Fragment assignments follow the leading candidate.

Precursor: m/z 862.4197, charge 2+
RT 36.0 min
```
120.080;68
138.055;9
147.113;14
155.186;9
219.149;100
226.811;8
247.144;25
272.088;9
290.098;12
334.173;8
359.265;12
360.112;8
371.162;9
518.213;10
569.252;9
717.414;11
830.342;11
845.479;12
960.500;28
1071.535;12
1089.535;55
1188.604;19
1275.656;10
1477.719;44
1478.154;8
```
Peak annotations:
* 147.113 = y1
* 359.265 = y3
* 717.414 = y6
* 845.479 = y7
* 960.500 = y8
* 1089.535 = y9
* 1188.604 = y10
* 1275.656 = y11
* 1477.719 = y13
* 247.144 = b2
* 334.173 = b3
* 1071.535 = y9-H2O
* 219.149 = a2
* 272.088 = int(SDS-H2O)
* 290.098 = int(SDS)
* 120.080 = imm F
Interpretation: FVSDSVEDQTEQVLK 0.99
Cleavages seen: 10 of 14
Protein match: Uncharacterized protein (OLEA9_A046640A, A0A8S0S017)
Residues: 106-120
Protein's organism: Olea europaea

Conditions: The sample comes from Olea europaea subsp. europaea. Enzyme: trypsin. Mass spectrometer used: Orbitrap Exploris 240.